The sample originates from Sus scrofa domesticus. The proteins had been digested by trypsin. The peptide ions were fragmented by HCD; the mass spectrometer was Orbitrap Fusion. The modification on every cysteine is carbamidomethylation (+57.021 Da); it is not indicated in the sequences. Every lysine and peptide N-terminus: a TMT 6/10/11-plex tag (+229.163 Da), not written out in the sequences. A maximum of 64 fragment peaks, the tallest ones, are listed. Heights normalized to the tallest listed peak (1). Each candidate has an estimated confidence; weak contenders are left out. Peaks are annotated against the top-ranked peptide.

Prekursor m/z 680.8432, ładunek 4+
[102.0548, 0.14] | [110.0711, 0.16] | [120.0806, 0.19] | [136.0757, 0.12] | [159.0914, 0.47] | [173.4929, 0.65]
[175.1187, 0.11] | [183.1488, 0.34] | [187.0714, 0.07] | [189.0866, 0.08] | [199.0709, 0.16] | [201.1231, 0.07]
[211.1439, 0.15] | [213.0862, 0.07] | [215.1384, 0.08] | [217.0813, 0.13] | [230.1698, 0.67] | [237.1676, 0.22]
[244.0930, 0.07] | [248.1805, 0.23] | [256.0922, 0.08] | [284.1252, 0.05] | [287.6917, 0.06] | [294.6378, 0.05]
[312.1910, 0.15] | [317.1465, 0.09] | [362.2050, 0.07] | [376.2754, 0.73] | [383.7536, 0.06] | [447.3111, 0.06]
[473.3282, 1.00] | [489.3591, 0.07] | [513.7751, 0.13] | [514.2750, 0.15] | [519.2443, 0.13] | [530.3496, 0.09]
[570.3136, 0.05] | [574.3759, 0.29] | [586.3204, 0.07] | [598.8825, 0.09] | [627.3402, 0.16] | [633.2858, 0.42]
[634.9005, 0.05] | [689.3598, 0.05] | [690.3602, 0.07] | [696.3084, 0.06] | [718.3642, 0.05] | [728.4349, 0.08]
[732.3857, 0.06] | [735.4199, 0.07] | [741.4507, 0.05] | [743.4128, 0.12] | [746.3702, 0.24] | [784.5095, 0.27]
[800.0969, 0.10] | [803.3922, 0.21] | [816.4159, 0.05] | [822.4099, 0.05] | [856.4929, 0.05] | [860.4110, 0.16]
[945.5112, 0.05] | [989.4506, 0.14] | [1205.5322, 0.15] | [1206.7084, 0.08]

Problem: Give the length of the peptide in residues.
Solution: Residues: 20.

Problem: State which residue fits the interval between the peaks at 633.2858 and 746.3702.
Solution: The gap equals 113.0844 and corresponds to leucine or isoleucine (L/I), which has a residue mass of 113.0841.

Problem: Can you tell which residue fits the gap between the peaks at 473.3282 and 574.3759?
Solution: Difference 101.0477, in line with threonine (T) (residue mass 101.0477).

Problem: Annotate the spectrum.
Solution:
y1	376.2754
y2	473.3282
y2++	237.1676
y3	574.3759
y3++	287.6917
y5	784.5095
b2	519.2443
b3	633.2858
b4	746.3702
b5	803.3922
b6	860.4110
b7	989.4506
b9	1205.5322
y5-H2O++	383.7536
a1	362.2050
int PI-CO	183.1488
int GE	187.0714
int ES-CO	189.0866
int ES-H2O	199.0709
int IS	201.1231
int PI	211.1439
int IT	215.1384
int ES	217.0813
int EN	244.0930
int PIT	312.1910
imm E	102.0548
imm W	159.0914
cleaved tag	230.1698

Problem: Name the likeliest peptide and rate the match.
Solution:
- CENLGGESEWSEISEPITPK (prob. 99%)

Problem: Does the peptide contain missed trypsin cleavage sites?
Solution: None were missed.

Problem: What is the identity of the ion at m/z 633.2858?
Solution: Ion: b3. m/z: 633.2858. Corresponds to the first 3 residues (CEN), charge 1+.

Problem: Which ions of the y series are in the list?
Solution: y1, y2, y3 and y5.

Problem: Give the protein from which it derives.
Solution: Titin (A0A480SN35), residues 25676 to 25695; the same sequence is also encoded elsewhere (other genes: 18).